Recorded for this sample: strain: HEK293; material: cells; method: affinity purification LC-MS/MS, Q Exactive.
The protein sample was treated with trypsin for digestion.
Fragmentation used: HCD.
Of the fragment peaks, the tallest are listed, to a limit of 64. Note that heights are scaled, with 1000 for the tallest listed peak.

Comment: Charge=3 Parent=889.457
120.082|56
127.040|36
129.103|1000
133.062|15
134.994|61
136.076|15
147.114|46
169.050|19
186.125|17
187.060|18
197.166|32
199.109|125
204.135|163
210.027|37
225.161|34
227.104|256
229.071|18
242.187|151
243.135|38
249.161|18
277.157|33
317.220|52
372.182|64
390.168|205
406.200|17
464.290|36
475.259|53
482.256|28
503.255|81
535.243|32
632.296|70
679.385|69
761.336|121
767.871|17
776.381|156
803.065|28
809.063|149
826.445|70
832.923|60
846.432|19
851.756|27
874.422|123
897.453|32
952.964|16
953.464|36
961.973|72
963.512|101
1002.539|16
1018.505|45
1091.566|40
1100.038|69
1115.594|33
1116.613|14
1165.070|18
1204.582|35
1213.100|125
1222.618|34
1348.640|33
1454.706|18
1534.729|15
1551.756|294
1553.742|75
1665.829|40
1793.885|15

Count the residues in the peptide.
It has 22 residues.

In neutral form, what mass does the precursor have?
Using (m/z − 1.00728) × 3, the mass is 2665.349 Da.

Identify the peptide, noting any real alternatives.
LKPEYLEELPTMMQHFSQFLGK (99%)

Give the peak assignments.
y(1) (147.114); y(2) (204.135); y(3) (317.220); y(4) (464.290); y(6) (679.385); y(7) (826.445); y(8) (963.512); y(8)^2+ (482.256); y(9) (1091.566); y(10) (1222.618); y(12) (1454.706); y(13) (1551.756); y(13)^2+ (776.381); y(14)^2+ (832.923); y(15) (1793.885); y(15)^2+ (897.453); y(16)^2+ (961.973); y(17)^2+ (1018.505); y(18)^2+ (1100.038); y(20)^2+ (1213.100); y(20)^3+ (809.063); y(21)^3+ (851.756); b(2) (242.187); b(9) (1115.594); y(1)-H2O (129.103); y(2)-H2O (186.125); y(10)-H2O (1204.582); y(13)-NH3 (1534.729); y(13)-NH3^2+ (767.871); y(16)-H2O^2+ (952.964); y(16)-NH3^2+ (953.464); b(2)-NH3 (225.161); int. PEY (390.168); int. EYL (406.200); int. PEYL (503.255); int. EYLE (535.243); int. PEYLE (632.296); int. PEYLEE (761.336); immonium F (120.082); immonium Y (136.076)